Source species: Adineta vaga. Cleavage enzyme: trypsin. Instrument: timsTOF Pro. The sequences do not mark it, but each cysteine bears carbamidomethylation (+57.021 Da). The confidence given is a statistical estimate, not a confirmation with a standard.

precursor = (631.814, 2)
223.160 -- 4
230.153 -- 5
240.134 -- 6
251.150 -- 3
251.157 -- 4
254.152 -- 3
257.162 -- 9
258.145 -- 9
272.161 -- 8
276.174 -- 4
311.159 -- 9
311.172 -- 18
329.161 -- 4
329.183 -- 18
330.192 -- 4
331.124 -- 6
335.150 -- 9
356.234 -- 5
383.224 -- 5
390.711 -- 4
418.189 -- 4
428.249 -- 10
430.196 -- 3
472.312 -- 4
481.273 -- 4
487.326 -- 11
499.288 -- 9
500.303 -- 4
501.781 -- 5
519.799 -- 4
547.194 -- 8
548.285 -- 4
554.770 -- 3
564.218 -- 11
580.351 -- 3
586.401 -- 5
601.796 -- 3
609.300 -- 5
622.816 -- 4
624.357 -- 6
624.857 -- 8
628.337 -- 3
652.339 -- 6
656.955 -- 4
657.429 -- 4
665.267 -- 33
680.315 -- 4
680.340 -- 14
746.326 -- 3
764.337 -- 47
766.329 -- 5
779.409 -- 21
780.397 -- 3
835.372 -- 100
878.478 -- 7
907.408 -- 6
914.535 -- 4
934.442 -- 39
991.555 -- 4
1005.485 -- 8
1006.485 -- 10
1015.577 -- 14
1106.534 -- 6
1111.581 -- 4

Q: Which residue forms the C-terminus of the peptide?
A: R = arginine.

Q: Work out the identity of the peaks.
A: 335.150 (y2 +CR); 564.218 (y4 +ND); 665.267 (y5 +T); 764.337 (y6 +V); 835.372 (y7 +A); 418.189 (y7++); 934.442 (y8 +V); 1005.485 (y9 +A); 1106.534 (y10 +T); 258.145 (b3 +GVT); 329.183 (b4 +A); 428.249 (b5 +V); 499.288 (b6 +A); 547.194 (y4-NH3); 746.326 (y6-H2O); 240.134 (b3-H2O); 311.172 (b4-H2O); 481.273 (b6-H2O); 580.351 (b7-H2O); 230.153 (a3); 254.152 (internal-VTA-H2O); 272.161 (internal-VTA); 331.124 (internal-TND); 430.196 (internal-VTND); 1006.485 (y9 isotope)

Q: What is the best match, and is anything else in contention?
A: GVTAVAVTNDCR
Confidence in the match: 0.99

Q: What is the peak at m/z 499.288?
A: At m/z 499.288 the ion is b6, which denotes the first 6 residues (GVTAVA), charge 1+.

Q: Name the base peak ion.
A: m/z 835.372 is due to y7, that is, the last 7 residues (AVTNDCR), charge 1+.

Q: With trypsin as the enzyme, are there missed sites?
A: Zero.

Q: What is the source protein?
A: Cilia- and flagella-associated protein 52 (EDS130_LOCUS23195, A0A814THD1, Adineta ricciae), residues 422 to 433 (other genes whose proteins hold it: 3).